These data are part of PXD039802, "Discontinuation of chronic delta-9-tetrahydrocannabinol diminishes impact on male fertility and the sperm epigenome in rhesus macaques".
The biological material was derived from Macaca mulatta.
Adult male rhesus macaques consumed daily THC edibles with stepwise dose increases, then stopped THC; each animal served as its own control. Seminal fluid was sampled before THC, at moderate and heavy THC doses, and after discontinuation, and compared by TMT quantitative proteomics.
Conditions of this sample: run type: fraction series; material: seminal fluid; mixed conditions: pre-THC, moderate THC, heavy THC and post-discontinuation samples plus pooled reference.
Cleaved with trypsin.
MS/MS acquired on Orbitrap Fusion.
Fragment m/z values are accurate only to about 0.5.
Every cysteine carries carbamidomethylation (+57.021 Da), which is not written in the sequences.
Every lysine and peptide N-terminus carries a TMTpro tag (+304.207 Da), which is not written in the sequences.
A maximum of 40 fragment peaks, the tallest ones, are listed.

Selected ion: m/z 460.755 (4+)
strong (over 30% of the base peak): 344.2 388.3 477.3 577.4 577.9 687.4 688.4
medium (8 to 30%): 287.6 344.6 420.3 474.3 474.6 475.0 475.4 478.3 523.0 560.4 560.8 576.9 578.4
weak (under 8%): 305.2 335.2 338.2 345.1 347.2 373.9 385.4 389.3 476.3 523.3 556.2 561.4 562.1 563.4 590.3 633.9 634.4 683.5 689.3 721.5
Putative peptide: DGPFKPDHYR (confident, 99%)
Molecular formula: C72[13C]14H128N18[15N]4O22
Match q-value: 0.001
Precursor neutral mass: 1838.991 Da
Residues whose order the peaks leave open: Y9-R10
What each peak is:
b5^2: 577.4
y5: 687.4
y5^2: 344.2
b2: 477.3
y5 M+1: 688.4
y9^3: 474.6
b1: 420.3
y6^2: 560.4
b2 M+1: 478.3
b4: 721.5
y4: 590.3
b7^2: 683.5
y7^2: 633.9
y2: 338.2